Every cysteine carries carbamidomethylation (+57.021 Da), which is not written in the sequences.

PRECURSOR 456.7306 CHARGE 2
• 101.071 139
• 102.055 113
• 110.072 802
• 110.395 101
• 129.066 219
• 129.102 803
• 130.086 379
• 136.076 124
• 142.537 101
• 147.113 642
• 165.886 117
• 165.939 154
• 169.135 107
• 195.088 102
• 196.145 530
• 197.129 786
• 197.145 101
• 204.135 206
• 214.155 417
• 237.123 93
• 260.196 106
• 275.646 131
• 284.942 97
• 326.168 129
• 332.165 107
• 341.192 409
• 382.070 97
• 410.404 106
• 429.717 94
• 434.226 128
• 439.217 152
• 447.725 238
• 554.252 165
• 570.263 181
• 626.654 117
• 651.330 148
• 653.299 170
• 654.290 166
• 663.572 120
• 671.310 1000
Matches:
- QITNDHGK, probability 0.99
Modifications: none | Elemental formula: C37H61N13O14 | Precursor error: +0.6 ppm | Matched intensity: 60% | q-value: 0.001 | Protein match: serine-type D-Ala-D-Ala carboxypeptidase (BKP66_13005, A0AAP7N5K7) | Species: Bacillus amyloliquefaciens
Peak assignments:
a1: 101.071
immonium H: 110.072
y1-H2O: 129.102
y1-NH3: 130.086
y1: 147.113
internal HG: 195.088
y2: 204.135
a2: 214.155
b3-NH3: 326.168
y3: 341.192
prec-H2O^2+: 447.725
b5-H2O: 554.252
y5: 570.263
y6-H2O: 653.299
y6-NH3: 654.290
y6: 671.310

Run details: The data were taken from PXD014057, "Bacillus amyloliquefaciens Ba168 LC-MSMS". The sample comes from Bacillus amyloliquefaciens. Recorded for this sample: strain: Ba168 (CGMCC 6462); material: culture supernatant proteins; medium: inorganic nitrogen medium (glucose, ammonium sulfate); time: 72 h; extract: ammonium sulfate precipitate, tryptic digest. The digesting enzyme was trypsin. MS used: Q Exactive.